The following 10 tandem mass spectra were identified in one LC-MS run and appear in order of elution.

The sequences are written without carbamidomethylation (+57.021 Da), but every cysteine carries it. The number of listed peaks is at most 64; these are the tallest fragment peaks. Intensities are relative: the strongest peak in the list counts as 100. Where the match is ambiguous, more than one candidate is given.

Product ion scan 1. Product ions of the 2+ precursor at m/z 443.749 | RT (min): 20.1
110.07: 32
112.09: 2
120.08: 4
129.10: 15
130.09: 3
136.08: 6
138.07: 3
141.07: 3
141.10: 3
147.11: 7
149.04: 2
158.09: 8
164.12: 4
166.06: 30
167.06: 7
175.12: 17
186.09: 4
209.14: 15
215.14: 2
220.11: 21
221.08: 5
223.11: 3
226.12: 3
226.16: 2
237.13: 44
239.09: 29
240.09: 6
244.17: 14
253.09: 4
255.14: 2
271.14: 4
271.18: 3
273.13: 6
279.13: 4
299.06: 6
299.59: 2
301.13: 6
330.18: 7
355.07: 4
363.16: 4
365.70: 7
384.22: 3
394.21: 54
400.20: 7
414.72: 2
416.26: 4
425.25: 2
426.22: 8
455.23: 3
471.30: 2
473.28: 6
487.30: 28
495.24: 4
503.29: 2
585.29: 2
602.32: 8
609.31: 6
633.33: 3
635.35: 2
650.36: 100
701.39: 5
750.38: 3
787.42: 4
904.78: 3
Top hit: VHYAQLR - 0.99
Protein match: Uncharacterized protein (A0A0F7SVB6)
Taxon: Phaffia rhodozyma
Fragment annotation: 110.07 [imm H]; 112.09 [imm R-NH3]; 136.08 [imm Y]; 158.09 [y1-NH3]; 175.12 [y1]; 209.14 [a2]; 237.13 [b2]; 271.18 [y2-NH3]; 273.13 [internal HY-CO]; 301.13 [internal HY]; 363.16 [internal YAQ]; 394.21 [y6++]; 400.20 [b3]; 416.26 [y3]; 487.30 [y4]; 633.33 [y5-NH3]; 650.36 [y5]; 787.42 [y6]

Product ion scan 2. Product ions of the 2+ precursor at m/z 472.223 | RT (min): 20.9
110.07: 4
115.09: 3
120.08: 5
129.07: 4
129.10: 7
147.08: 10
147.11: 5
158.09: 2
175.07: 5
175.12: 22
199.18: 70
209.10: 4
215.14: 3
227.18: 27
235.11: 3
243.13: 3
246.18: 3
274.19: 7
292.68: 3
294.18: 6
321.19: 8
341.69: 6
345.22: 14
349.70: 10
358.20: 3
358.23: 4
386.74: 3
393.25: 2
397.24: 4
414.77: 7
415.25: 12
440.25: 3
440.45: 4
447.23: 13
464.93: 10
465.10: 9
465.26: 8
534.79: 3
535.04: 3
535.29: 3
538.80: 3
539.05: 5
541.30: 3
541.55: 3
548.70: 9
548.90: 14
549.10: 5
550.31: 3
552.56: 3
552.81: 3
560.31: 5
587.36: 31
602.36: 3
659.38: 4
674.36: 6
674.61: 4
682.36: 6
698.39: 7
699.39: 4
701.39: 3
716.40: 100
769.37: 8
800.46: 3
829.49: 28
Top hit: SSSSSDVFK - 0.90
Protein match: Uncharacterized protein (A0A0F7STH3)
Taxon: Phaffia rhodozyma
Fragment annotation: 120.08 [imm F]; 129.10 [y1-H2O]; 147.08 [a2]; 147.11 [y1]; 175.07 [b2]; 294.18 [y2]; 393.25 [y3]; 769.37 [y7]

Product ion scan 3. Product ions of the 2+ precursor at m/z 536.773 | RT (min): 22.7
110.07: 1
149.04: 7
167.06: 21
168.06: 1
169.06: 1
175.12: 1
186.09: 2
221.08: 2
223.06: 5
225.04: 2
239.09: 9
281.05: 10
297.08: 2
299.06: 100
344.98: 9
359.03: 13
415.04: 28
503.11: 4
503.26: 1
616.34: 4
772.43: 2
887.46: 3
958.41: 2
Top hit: GQDGVIEQAR - 0.90
Protein match: Acetolactate synthase (A0A0F7SGD9)
Taxon: Phaffia rhodozyma
Fragment annotation: 169.06 [b2-NH3]; 175.12 [y1]; 186.09 [b2]; 503.26 [y4]; 616.34 [y5]; 772.43 [y7]; 887.46 [y8]

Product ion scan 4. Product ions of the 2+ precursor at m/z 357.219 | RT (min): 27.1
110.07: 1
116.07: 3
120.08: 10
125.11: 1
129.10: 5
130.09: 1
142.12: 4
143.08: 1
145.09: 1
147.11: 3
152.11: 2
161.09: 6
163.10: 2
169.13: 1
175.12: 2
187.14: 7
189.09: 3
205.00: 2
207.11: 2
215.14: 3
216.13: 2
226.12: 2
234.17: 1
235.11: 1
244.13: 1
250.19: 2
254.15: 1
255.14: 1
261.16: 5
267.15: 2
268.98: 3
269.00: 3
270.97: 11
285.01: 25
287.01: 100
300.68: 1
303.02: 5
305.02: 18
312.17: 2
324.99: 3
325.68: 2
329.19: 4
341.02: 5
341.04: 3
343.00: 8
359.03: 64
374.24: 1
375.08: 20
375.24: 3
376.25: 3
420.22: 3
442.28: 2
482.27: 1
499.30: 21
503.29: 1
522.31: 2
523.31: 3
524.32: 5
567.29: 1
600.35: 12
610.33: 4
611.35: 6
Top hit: LTGLGPR - 0.90
Protein match: Aminomethyltransferase (A0A0F7SR62)
Taxon: Phaffia rhodozyma
Fragment annotation: 175.12 [y1]; 187.14 [a2]; 215.14 [b2]; 254.15 [b3-H2O]; 255.14 [y2-NH3]; 300.68 [y6++]; 312.17 [y3-NH3]; 329.19 [y3]; 442.28 [y4]; 482.27 [y5-NH3]; 499.30 [y5]; 600.35 [y6]

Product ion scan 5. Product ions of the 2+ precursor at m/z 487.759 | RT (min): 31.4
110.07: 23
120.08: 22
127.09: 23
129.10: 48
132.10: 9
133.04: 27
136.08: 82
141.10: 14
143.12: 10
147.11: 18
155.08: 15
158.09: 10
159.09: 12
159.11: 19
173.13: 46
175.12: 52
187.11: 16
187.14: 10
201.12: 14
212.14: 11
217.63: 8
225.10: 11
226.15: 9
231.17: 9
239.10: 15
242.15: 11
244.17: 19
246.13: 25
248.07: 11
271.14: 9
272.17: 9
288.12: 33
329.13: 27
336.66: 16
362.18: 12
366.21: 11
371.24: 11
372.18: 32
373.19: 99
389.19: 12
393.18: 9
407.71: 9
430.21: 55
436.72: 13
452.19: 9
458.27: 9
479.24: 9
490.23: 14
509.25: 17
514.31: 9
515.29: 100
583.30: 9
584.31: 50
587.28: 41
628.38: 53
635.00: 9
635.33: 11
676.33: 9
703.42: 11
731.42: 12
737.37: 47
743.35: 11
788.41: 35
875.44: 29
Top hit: VSCLGSPVR - 0.99
Protein match: V-type proton ATPase catalytic subunit A (A0A0F7SJ71)
Taxon: Phaffia rhodozyma
Fragment annotation: 133.04 [imm C(cam)]; 158.09 [y1-NH3]; 159.11 [a2]; 175.12 [y1]; 187.11 [b2]; 329.13 [b3-H2O]; 371.24 [y3]; 458.27 [y4]; 515.29 [y5]; 628.38 [y6]; 788.41 [y7]; 875.44 [y8]

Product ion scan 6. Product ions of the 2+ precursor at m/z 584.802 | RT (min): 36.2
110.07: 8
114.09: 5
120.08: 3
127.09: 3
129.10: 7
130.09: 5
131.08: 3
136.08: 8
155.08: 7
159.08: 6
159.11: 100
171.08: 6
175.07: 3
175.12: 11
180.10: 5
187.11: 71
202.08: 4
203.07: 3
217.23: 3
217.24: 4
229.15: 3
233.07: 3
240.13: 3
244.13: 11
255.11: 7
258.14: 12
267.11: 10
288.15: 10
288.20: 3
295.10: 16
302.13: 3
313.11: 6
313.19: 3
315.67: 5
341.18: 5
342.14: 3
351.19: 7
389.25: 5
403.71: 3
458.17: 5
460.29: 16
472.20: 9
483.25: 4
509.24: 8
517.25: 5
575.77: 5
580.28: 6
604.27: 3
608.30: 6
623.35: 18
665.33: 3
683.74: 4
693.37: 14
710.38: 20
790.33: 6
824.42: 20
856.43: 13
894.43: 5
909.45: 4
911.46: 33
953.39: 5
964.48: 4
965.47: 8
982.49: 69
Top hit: SVASNSYATIR - 0.99
Protein match: Eukaryotic translation initiation factor 3 subunit C (NIP1, A0A0F7SM04)
Taxon: Phaffia rhodozyma
Fragment annotation: 131.08 [internal AS-CO]; 136.08 [imm Y]; 159.08 [internal AS]; 159.11 [a2]; 175.12 [y1]; 187.11 [b2]; 202.08 [internal SN]; 240.13 [b3-H2O]; 258.14 [b3]; 288.20 [y2]; 389.25 [y3]; 403.71 [y7-H2O++]; 460.29 [y4]; 623.35 [y5]; 710.38 [y6]; 824.42 [y7]; 894.43 [y8-NH3]; 911.46 [y8]; 964.48 [y9-H2O]; 965.47 [y9-NH3]; 982.49 [y9]

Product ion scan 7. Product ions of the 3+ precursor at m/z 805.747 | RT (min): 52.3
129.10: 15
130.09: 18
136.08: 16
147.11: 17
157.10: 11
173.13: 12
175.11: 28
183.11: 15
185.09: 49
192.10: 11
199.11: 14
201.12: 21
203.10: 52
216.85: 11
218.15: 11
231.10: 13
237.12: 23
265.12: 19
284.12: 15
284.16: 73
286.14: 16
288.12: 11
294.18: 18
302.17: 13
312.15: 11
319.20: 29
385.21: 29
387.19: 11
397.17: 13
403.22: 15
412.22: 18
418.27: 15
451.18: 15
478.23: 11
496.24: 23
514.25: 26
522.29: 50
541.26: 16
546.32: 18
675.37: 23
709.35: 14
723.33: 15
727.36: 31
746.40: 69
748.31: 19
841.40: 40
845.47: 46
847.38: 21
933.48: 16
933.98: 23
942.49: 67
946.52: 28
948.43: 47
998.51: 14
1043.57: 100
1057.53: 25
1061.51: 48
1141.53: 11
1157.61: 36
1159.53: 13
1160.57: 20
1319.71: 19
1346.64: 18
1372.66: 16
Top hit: TTVTEPADKESVNPTVAEQVTAK - 0.99
Protein match: Rna-binding domain-containing protein (A0A0F7SV80)
Taxon: Phaffia rhodozyma
Fragment annotation: 129.10 [y1-H2O]; 130.09 [y1-NH3]; 147.11 [y1]; 175.11 [a2]; 185.09 [b2-H2O]; 199.11 [internal PT]; 201.12 [y2-NH3]; 203.10 [b2]; 218.15 [y2]; 231.10 [internal TE]; 284.12 [internal PAD]; 284.16 [b3-H2O]; 302.17 [b3]; 319.20 [y3]; 385.21 [b4-H2O]; 403.22 [b4]; 412.22 [internal PADK]; 418.27 [y4]; 514.25 [b5-H2O]; 522.29 [y10++]; 541.26 [internal PADKE]; 546.32 [y5]; 675.37 [y6]; 746.40 [y7]; 845.47 [y8]; 933.48 [y18-H2O++]; 933.98 [y18-NH3++]; 942.49 [y18++]; 946.52 [y9]; 1043.57 [y10]; 1057.53 [y20++]; 1141.53 [b11-H2O]; 1157.61 [y11]; 1372.66 [b13]

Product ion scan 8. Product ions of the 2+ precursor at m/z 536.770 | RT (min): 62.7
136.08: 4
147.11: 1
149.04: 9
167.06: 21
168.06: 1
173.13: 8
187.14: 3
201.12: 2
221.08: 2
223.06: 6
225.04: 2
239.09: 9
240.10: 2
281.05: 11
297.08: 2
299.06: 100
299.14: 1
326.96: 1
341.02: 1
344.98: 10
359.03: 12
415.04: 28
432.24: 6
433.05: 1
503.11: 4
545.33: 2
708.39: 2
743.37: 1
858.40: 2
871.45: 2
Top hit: TLDYYLER - 0.90
Protein match: chitin synthase (A0A0F7SQE5)
Taxon: Phaffia rhodozyma
Fragment annotation: 136.08 [imm Y]; 187.14 [a2]; 743.37 [y5]; 858.40 [y6]
Probably mixed in: SLYYLPSTK, charge 2, m/z 536.29; its peaks: 147.11 [y1]; 201.12 [b2]; 432.24 [y4]; 545.33 [y5]; 708.39 [y6]; 871.45 [y7]

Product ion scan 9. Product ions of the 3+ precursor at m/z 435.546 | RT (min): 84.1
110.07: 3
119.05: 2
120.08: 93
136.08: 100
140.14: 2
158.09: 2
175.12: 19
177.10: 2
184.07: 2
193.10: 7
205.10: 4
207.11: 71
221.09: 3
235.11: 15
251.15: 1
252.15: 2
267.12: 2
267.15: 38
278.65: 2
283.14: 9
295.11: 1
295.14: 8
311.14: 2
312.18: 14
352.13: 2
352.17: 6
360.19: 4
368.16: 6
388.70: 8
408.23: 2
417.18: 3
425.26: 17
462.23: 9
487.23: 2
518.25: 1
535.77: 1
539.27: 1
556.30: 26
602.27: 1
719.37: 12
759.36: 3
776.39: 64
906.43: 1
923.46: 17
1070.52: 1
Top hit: AYFFGYMIHR - 0.99
Protein match: DNA-directed RNA polymerase subunit beta (A0A0F7SIJ8)
Taxon: Phaffia rhodozyma
Fragment annotation: 110.07 [imm H]; 120.08 [imm F]; 136.08 [imm Y]; 158.09 [y1-NH3]; 175.12 [y1]; 177.10 [internal FG-CO]; 193.10 [internal GY-CO]; 205.10 [internal FG]; 207.11 [a2]; 221.09 [internal GY]; 235.11 [b2]; 251.15 [internal IH]; 267.15 [internal FF-CO]; 278.65 [y4++]; 283.14 [internal YF-CO]; 295.14 [internal FF]; 311.14 [internal YF]; 312.18 [y2]; 352.13 [internal GYM]; 352.17 [internal FFG]; 360.19 [y5++]; 368.16 [internal FGY]; 388.70 [y6++]; 408.23 [y3-NH3]; 425.26 [y3]; 462.23 [y7++]; 535.77 [y8++]; 539.27 [y4-NH3]; 556.30 [y4]; 719.37 [y5]; 759.36 [y6-NH3]; 776.39 [y6]; 906.43 [y7-NH3]; 923.46 [y7]; 1070.52 [y8]

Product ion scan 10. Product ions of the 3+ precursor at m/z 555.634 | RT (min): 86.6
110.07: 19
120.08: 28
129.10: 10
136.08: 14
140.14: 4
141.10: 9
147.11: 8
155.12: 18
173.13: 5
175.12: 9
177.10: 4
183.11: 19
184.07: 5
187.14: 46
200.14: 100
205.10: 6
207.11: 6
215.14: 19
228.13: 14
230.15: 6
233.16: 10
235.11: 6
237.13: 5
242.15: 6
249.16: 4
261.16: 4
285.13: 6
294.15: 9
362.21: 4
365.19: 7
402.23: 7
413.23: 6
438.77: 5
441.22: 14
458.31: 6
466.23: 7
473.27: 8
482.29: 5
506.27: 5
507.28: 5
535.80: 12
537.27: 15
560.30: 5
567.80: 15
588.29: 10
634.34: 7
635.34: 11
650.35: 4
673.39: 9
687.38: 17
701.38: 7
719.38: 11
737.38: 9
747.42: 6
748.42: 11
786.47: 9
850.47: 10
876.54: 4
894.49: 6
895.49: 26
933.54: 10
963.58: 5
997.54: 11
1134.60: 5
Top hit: NIGFVHFLSIATAM(+15.99)K - 0.99
Protein match: Rna-binding protein nrd1 (A0A0F7SMR7)
Taxon: Phaffia rhodozyma
Fragment annotation: 110.07 [imm H]; 120.08 [imm F]; 129.10 [y1-H2O]; 147.11 [y1]; 200.14 [a2]; 228.13 [b2]; 230.15 [y2-CH4SO]; 294.15 [y2]; 365.19 [y3]; 402.23 [y4-CH4SO]; 441.22 [internal GFVH]; 466.23 [y4]; 473.27 [y5-CH4SO]; 535.80 [y10-CH4SO++]; 537.27 [y5]; 567.80 [y10++]; 650.35 [y6]; 673.39 [y7-CH4SO]; 687.38 [y13-CH4SO++]; 719.38 [y13++]; 737.38 [y7]; 786.47 [y8-CH4SO]; 850.47 [y8]; 933.54 [y9-CH4SO]; 997.54 [y9]; 1134.60 [y10]

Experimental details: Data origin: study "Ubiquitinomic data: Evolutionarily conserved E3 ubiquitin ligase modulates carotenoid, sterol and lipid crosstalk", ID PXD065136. Organism(s): Phaffia rhodozyma. Recorded for this sample: strain: CBS 6938; genotype: wild type; material: cells; time: 12 h culture; extract: K-ε-GG ubiquitin remnant peptide enrichment. The proteins underwent trypsin digestion. Acquisition: HCD on Q Exactive HF-X.